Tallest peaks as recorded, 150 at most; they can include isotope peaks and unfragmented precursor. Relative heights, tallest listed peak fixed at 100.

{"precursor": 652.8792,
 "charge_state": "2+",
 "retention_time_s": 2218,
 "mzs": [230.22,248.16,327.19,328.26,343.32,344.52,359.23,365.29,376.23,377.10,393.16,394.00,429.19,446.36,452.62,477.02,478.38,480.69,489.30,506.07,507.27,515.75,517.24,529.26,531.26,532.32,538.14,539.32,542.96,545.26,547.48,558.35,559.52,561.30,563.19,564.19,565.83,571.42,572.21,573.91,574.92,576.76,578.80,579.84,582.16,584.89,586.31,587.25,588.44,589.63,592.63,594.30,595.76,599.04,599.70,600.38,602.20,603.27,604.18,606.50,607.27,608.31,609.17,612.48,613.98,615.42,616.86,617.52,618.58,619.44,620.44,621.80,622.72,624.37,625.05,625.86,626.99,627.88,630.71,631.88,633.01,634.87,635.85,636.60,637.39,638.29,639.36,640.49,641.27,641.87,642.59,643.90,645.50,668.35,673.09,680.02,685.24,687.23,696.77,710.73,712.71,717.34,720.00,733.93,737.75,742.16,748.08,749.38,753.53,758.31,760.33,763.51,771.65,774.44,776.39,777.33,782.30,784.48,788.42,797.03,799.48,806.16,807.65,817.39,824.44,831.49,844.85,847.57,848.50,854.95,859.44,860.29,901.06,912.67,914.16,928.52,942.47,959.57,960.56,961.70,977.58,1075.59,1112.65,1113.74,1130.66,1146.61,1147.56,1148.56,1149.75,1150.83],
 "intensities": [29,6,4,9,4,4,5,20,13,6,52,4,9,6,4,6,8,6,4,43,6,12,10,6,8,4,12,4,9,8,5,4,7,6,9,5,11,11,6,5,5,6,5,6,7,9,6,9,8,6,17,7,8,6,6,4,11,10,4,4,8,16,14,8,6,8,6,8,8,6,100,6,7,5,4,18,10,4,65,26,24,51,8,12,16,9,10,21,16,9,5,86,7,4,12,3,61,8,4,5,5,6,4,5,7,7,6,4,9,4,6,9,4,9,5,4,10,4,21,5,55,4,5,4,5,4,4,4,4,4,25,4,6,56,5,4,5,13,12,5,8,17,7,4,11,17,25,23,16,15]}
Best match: [+229.1629]-YINPAATK[+42.0106]R
Reliability: 0.99
Could also be: -
Chemical formula: C56[13C]4H98N15[15N]O16 | Theoretical neutral mass: 1303.7451 Da | Explained intensity: 36% | Backbone bonds with an ion: 7 of 8 | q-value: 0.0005 | Protein: RING-type E3 ubiquitin-protein ligase PPIL2 (PPIL2, Q13356) | Location: 483-491 | Precursor neutral mass: 1303.744 Da | Order not fixed by the main ion series: T7-K8
Peak assignments: b_3 620.44, p-H2O++ 643.90, y_6 685.24, y_8 912.67, y_7 799.48, b_1 393.16, b_2 506.07, b_6 859.44, b_5 788.42, a_1 365.29, b_8 1130.66, b_3-H2O 602.20, y_4 517.24, y_2-NH3 328.26, y_3-NH3 429.19, a_2 478.38, b_8-H2O 1112.65, b_2 13C 507.27, y_3 446.36, b_4 717.34, b_7-H2O 942.47, b_1 13C 394.00, b_6 13C 860.29, b_8-H2O 13C 1113.74

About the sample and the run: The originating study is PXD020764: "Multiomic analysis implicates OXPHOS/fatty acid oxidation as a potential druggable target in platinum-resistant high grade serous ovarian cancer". Sample source (organism): Homo sapiens. Experimental condition: material: cells; health: high grade serous ovarian cancer; extract: acetyl-lysine peptide enrichment (acetylome); multiplexed conditions: cell line pairs (platinum-sensitive and resistant), carboplatin 8 h, 24 h or vehicle, plus bridge channel. Digest: trypsin. For these measurements the instrument was Orbitrap Fusion and fragmentation was done by CID. Low-resolution MS/MS; allow 0.5 m/z on fragment masses.